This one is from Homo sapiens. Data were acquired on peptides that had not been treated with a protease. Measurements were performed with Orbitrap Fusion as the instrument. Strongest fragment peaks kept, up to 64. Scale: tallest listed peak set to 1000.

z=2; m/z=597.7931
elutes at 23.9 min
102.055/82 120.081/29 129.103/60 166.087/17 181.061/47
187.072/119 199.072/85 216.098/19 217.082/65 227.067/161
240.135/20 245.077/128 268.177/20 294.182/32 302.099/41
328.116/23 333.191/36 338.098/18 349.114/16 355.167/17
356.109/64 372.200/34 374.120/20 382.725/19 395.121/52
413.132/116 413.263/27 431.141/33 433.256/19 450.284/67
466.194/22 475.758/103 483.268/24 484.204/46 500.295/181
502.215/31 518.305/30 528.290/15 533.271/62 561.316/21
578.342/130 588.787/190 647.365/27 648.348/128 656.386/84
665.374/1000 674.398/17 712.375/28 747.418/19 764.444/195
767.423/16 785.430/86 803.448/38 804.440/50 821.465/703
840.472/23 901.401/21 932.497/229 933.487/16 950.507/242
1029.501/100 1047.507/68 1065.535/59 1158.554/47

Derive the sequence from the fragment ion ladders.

The 2+ precursor at m/z 597.7931 corresponds to a neutral mass of 1193.572 Da.

y series, read from the C-terminus, starting from water plus a proton (19.018):
y1 166.087: +147.069 = F
y2 294.182: +128.095 = K
y3 450.284: +156.102 = R
y4 578.342: +128.058 = Q
y5 665.374: +87.032 = S
y6 764.444: +99.070 = V
y7 821.465: +57.021 = G
y8 950.507: +129.042 = E
y9 1065.535: +115.028 = D
Subtract the last y ion from the whole peptide (MH+): 129.04 = E

From the N-terminus, the b series, with one proton (1.007) as its origin:
b2 245.077: +244.070 = a gap that fits D + E, or M(+15.99) + P (order open)
b3 374.120: +129.043 = E
b4 431.141: +57.021 = G
b ion 901.401: +470.260 = a gap (residues unknown)
b ion 1029.501: +128.100 = K
From the final b ion to the whole peptide (MH+ minus water): 147.07 = F

Sequence matched: EDEGVSQRKF (theoretical mass 1193.568 Da).

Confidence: very high
Labelled peaks: y5 = 665.374 | y7 = 821.465 | y8 = 950.507 | y8-H2O = 932.497 | y6 = 764.444 | precursor-H2O 2+ = 588.787 | int SQRK = 500.295 | b2-H2O = 227.067 | y4 = 578.342 | b2 = 245.077 | y5-NH3 = 648.348 | int EG = 187.072 | b4-H2O = 413.132 | y8 2+ = 475.758 | b9 = 1029.501 | a1 = 102.055 | y3 = 450.284 | a2 = 217.082 | b3-H2O = 356.109 | y9 2+ = 533.271 | y9 = 1065.535 | y7-NH3 = 804.440 | int DEG = 302.099 | y7-H2O = 803.448 | y5 2+ = 333.191 | int SQR = 372.200 | b4 = 431.141 | y2 = 294.182 | Imm-F = 120.081 | int QRK = 413.263 | y5-H2O = 647.365 | y4-NH3 = 561.316 | b8 = 901.401 | b3 = 374.120 | y3-NH3 = 433.256 | int SQ = 216.098 | y6-NH3 = 747.418 | y6 2+ = 382.725 | y1 = 166.087 | y8-NH3 = 933.487